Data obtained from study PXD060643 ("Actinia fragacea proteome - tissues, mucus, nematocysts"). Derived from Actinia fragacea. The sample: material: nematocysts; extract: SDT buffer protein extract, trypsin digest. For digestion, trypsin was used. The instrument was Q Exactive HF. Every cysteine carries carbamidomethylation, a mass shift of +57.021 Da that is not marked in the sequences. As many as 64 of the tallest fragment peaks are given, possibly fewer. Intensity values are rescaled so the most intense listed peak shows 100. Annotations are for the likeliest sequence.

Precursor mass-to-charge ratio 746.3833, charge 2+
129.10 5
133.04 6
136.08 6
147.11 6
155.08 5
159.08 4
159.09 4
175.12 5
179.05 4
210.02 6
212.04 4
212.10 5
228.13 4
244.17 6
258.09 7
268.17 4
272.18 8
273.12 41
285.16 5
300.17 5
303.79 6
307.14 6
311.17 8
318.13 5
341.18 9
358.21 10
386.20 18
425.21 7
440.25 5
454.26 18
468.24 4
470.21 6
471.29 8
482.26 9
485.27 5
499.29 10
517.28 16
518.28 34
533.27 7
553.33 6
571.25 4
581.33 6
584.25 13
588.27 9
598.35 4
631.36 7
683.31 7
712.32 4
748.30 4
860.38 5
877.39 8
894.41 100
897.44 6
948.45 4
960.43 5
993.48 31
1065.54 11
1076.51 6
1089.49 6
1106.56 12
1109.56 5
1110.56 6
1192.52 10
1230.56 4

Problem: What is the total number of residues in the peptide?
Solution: It has 13 residues.

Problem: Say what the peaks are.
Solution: 129.10 -> y1-H2O | 133.04 -> immonium C(cam) | 136.08 -> immonium Y | 147.11 -> y1 | 159.08 -> b2 | 212.10 -> int PN | 228.13 -> int NL | 273.12 -> b3 | 285.16 -> int GNL | 307.14 -> y2 | 311.17 -> int VPN | 358.21 -> a4 | 386.20 -> b4 | 425.21 -> int PNVN | 470.21 -> y3 | 471.29 -> a5 | 482.26 -> b5-NH3 | 499.29 -> b5 | 581.33 -> b6-NH3 | 584.25 -> y4 | 588.27 -> int PNVNY | 598.35 -> b6 | 683.31 -> y5 | 748.30 -> int PNVNYC | 877.39 -> y7-NH3 | 894.41 -> y7 | 993.48 -> y8 | 1106.56 -> y9

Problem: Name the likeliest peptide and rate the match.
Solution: TGNLLVPNVNYCK [99%]

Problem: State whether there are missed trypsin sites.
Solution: Zero missed sites.

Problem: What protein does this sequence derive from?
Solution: deoxyhypusine synthase (LOC116304187, A0A6P8IU72, Actinia tenebrosa), residues 163 to 175.

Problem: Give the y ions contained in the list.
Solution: y1, y2, y3, y4, y5, y7, y8 and y9.

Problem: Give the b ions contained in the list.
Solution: b2, b3, b4, b5 and b6.